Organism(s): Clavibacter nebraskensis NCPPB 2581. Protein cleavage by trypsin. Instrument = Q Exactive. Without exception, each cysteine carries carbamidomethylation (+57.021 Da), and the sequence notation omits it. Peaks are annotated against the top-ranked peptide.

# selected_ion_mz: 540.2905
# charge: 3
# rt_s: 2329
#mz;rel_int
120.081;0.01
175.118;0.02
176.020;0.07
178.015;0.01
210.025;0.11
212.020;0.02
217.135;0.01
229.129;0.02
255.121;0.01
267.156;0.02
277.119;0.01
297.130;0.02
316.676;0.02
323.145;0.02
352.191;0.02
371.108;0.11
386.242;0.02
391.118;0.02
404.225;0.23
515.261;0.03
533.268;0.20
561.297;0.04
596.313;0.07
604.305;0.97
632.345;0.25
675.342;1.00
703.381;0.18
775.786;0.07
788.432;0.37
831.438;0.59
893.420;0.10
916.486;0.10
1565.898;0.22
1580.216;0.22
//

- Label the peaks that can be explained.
  175.118  y1 +R
404.225  y4 +SAA
533.268  y5 +E
604.305  y6 +A
675.342  y7 +A
788.432  y8 +L
916.486  y9 +Q
561.297  b5
632.345  b6 +A
316.676  b6++
703.381  b7 +A
352.191  b7++
831.438  b8 +Q
229.129  y2-NH3
515.261  y5-H2O
120.081  imm. F

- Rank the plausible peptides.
  KSTPFAAQLAAESAAR
Confidence in the match: near certain

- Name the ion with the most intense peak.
  m/z 675.342 is identified as y7, representing the last 7 residues (AAESAAR), charge 1+.

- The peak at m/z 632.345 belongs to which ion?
  Peak at m/z 632.345, assigned b6: the first 6 residues (KSTPFA), charge 1+.